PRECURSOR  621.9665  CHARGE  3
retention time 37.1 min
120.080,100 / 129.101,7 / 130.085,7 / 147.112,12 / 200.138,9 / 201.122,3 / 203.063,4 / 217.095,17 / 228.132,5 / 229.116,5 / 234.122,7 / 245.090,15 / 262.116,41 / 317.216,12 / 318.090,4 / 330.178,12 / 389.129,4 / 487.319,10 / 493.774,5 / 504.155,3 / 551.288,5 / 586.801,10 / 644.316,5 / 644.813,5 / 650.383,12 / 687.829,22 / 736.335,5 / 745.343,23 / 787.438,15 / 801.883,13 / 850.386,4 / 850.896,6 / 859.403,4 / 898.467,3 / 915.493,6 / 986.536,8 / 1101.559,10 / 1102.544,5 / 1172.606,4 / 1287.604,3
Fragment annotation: 120.080 [F immonium] | 129.101 [y1-H2O] | 130.085 [y1-NH3] | 147.112 [y1] | 200.138 [internal NL-CO] | 201.122 [internal LD-CO] | 203.063 [internal DS] | 228.132 [internal NL] | 229.116 [internal LD] | 234.122 [a2] | 245.090 [b2-NH3] | 262.116 [b2] | 317.216 [y3] | 318.090 [internal DSD] | 389.129 [internal DSDA] | 487.319 [y5] | 493.774 [y9++] | 551.288 [y10++] | 586.801 [y11++] | 644.316 [y12++] | 644.813 [y12++ 13C] | 650.383 [y6] | 687.829 [y13++] | 736.335 [y14-H2O++] | 745.343 [y14++] | 787.438 [y7] | 801.883 [y15++] | 850.386 [b16-H2O++] | 898.467 [y8-NH3] | 915.493 [y8] | 986.536 [y9] | 1101.559 [y10] | 1172.606 [y11]
Assignment: FNLDSDADAQHYGIGLK (almost certain)
Formula: C82H122N22O28; Precursor mass error: -1.2 ppm; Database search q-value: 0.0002; Measured neutral mass: 1862.878 Da

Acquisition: The proteins underwent trypsin digestion. Mass spectrometer Orbitrap Exploris 480, fragmentation HCD.